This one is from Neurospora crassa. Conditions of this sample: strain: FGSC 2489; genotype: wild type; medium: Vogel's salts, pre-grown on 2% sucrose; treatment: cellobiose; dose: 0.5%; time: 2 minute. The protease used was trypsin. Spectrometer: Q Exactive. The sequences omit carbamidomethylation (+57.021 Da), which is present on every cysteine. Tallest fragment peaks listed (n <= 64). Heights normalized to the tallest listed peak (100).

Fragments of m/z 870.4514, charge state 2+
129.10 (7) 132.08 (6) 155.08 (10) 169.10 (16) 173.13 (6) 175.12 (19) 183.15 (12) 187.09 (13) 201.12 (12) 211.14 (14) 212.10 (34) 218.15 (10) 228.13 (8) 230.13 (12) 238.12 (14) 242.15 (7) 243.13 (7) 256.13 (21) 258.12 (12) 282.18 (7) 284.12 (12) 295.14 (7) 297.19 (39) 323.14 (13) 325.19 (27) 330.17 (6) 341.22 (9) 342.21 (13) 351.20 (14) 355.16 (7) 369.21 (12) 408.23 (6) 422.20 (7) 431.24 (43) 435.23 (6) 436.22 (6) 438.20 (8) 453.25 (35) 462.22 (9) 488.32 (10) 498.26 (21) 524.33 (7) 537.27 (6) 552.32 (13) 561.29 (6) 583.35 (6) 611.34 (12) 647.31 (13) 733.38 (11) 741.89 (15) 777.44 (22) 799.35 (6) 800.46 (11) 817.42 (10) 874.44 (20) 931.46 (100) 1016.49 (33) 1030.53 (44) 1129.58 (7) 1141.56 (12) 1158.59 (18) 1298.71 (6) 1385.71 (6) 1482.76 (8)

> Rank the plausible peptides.
AWPGGLQVGGGITDANAR (prob. 90%)

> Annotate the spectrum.
y1: 175.12
y4: 431.24
y6: 647.31
y8: 817.42
y9: 874.44
y10: 931.46
y11: 1030.53
y12: 1158.59
y15: 1385.71
y16: 1482.76
y16^2: 741.89
b2: 258.12
y12-17: 1141.56
y16-17^2: 733.38
a2: 230.13
internal PGG: 212.10
internal GGL: 228.13
internal PGGL: 325.19
internal ITD: 330.17
internal LQV: 341.22
internal PGGLQ: 453.25
internal PGGLQV: 552.32

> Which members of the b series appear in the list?
b2.

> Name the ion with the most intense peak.
Ion: y10. m/z: 931.46. Corresponds to the last 10 residues (GGGITDANAR), charge 1+.

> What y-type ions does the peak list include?
y1, y4, y6, y8, y9, y10, y11, y12, y15 and y16.